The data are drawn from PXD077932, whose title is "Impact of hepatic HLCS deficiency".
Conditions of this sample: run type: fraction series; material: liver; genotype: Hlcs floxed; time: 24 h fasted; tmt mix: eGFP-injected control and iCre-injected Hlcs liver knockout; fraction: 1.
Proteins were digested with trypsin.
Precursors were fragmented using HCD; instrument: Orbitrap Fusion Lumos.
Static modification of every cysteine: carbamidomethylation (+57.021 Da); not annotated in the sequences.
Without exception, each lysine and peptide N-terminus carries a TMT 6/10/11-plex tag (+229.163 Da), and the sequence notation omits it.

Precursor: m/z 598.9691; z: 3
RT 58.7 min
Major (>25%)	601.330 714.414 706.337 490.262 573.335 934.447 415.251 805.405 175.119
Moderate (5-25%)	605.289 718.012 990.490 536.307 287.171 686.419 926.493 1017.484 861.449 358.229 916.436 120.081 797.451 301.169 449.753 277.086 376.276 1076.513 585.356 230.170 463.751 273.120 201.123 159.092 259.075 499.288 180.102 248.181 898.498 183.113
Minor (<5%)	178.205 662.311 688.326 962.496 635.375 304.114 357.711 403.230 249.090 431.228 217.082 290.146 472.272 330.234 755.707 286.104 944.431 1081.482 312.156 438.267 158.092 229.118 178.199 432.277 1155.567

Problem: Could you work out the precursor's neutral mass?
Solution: That works out to 1793.885 Da: (m/z − 1.00728) × 3.

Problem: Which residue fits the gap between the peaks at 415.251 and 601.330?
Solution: The interval measures 186.079 and matches tryptophan (W), residue mass 186.079.

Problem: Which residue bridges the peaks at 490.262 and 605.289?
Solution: The distance between the peaks is 115.027, which fits the residue mass of aspartate (D), 115.027.

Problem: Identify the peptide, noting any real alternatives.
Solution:
1) QGWLM[Oxidation]EVTDSLDR 99%

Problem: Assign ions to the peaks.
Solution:
ion	m/z
b3	601.330
b4	714.414
y6	706.337
y4	490.262
a3	573.335
y8	934.447
b2	415.251
y7	805.405
y1	175.119
y5	605.289
b6	990.490
a4	686.419
b6-CH4SO	926.493
y9-CH4SO	1017.484
b5	861.449
b1	358.229
y8-H2O	916.436
b5-CH4SO	797.451
int. M[Oxidation]E	277.086
whole tag	230.170
y2-NH3	273.120
int. VT	201.123
imm. W	159.092
int. M[Oxidation]E-H2O	259.075
int. VT-H2O	183.113
y6-H2O	688.326
a6	962.496
int. TDS	304.114
y3	403.230
int. M[Oxidation]E-CO	249.090
int. TD	217.082
y2	290.146
a1	330.234
int. TDS-H2O	286.104
y9	1081.482
y1-NH3	158.092
int. EV	229.118

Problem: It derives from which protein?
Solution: Urocanate hydratase (Uroc1, Q8VC12), residues 283 to 295.

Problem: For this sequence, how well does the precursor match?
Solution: m/z calculated: 598.9680. Resulting error: +1.9 ppm.

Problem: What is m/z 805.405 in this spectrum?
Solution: The ion observed at m/z 805.405 is y7. It represents the last 7 residues (VTDSLDR), charge 1+.

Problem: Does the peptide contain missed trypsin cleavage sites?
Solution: It has none.